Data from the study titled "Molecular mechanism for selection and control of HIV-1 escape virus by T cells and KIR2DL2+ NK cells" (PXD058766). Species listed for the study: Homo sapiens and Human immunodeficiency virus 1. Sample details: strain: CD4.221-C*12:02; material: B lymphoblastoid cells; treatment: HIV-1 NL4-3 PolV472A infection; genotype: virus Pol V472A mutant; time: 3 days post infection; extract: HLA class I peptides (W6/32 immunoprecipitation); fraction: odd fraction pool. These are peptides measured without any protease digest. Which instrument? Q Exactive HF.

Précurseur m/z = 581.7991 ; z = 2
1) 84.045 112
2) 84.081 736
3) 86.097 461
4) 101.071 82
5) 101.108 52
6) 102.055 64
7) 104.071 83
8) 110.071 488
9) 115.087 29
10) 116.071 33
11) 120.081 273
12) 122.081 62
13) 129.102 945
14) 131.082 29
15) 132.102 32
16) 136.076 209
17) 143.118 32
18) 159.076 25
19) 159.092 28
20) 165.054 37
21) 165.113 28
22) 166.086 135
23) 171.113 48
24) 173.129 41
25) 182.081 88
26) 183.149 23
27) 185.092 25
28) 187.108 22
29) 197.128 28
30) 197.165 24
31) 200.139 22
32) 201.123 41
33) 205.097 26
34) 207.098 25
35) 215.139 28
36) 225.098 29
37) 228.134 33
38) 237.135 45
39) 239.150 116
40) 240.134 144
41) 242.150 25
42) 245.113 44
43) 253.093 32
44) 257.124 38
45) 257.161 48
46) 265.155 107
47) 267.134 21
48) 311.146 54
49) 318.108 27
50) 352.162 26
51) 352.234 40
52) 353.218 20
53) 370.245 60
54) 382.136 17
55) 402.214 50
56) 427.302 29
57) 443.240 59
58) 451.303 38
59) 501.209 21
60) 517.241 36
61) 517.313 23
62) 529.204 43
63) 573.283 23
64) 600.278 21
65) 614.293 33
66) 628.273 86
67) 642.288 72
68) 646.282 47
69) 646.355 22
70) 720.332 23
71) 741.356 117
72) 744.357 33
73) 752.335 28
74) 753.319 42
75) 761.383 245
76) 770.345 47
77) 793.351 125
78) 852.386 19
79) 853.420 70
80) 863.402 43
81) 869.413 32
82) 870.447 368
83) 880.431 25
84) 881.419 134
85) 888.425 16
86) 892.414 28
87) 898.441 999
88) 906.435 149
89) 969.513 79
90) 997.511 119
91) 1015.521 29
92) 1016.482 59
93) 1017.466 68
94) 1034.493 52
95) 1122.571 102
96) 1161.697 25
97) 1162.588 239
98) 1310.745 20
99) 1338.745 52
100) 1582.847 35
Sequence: KQIFEDHVF - 0.99
Elemental formula: C55H79N13O15 | Theoretical neutral mass: 1161.5819 Da | Precursor error: +1.5 ppm | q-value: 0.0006 | Protein: Calcium-binding and coiled-coil domain-containing protein 2 (CALCOCO2, Q13137) | Location: 434-442 | Measured neutral mass: 1161.584 Da
Peak annotations:
* 898.441 = b7
* 84.081 = immonium K-NH3
* 110.071 = immonium H
* 86.097 = immonium L/I
* 870.447 = a7
* 120.081 = immonium F
* 761.383 = b6
* 1162.588 = p
* 906.435 = y7
* 240.134 = b2-NH3
* 166.086 = y1
* 881.419 = b7-NH3
* 793.351 = y6
* 997.511 = b8
* 239.150 = b2-H2O
* 84.045 = immonium E-H2O
* 265.155 = y2
* 628.273 = y5-H2O
* 101.071 = immonium Q
* 969.513 = a8
* 1017.466 = y8-NH3
* 102.055 = immonium E
* 370.245 = b3
* 1016.482 = y8-H2O
* 101.108 = a1
* 1034.493 = y8
* 402.214 = y3
* 257.161 = b2
* 646.282 = y5
* 237.135 = HV internal
* 529.204 = FEDH internal
* 352.234 = b3-H2O
* 517.241 = y4
* 744.357 = b6-NH3
* 253.093 = DH internal
* 225.098 = DH-CO internal
* 352.162 = DHV internal
* 242.150 = QI internal
* 880.431 = b7-H2O
* 517.313 = b4
* 573.283 = p-NH3++
* 646.355 = b5
* 353.218 = b3-NH3
* 382.136 = EDH internal
* 888.425 = y7-H2O